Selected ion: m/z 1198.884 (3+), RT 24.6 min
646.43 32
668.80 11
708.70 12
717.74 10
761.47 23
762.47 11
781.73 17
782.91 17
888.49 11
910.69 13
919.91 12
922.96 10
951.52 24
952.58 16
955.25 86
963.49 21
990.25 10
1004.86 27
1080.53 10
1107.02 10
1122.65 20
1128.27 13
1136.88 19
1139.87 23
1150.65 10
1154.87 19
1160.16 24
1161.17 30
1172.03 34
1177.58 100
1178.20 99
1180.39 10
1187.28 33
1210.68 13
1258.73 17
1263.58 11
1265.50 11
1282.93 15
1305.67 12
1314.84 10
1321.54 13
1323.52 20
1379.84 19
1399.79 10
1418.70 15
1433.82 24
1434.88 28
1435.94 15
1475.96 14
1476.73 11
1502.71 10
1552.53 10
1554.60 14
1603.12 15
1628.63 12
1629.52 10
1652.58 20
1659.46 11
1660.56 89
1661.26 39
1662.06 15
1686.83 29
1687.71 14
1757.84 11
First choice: DVMQNHLLQMLC[Trioxidation]LVAM[Oxidation]EKPASTNSDDVRDEK
Match probability: 0.85
Modifications: trioxidation on C12 and oxidation on M16 | Formula: C146H244N42O55S4 | Theoretical neutral mass: 3593.6470 Da | Explained intensity: 38% | Measured neutral mass: 3593.630 Da | Residues the ladder does not order: D1-L8, C12-L13, M16-K18, S21-N23, S24-D25, V27-R28, E30-K31
Ions assigned: 646.43 -> y5; 761.47 -> y6; 963.49 -> y8; 1265.50 -> y11; 668.80 -> y12^2+; 1433.82 -> y13; 955.25 -> y17^2+; 1004.86 -> y18^2+; 1136.88 -> y20^2+; 1258.73 -> y22^2+; 951.52 -> b8; 1210.68 -> b10; 1686.83 -> b14; 1757.84 -> b15; 1603.12 -> b28^2+; 1660.56 -> b29^2+; 1305.67 -> b11-H2O; 919.91 -> y24^3+ or y16^2+; 762.47 -> y6 M+1; 952.58 -> b8 M+1; 1687.71 -> b14 M+1

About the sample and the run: The sample comes from Homo sapiens. Experimental condition: strain: HEK293T; material: Flag-immunopurified G6PD from cells; genotype: wild-type G6PD; extract: in-gel trypsin digest of G6PD band. The protease here was trypsin. The instrument was LTQ Orbitrap, and the fragmentation method was CID. Fragment masses are of low resolution, good to about 0.5 m/z.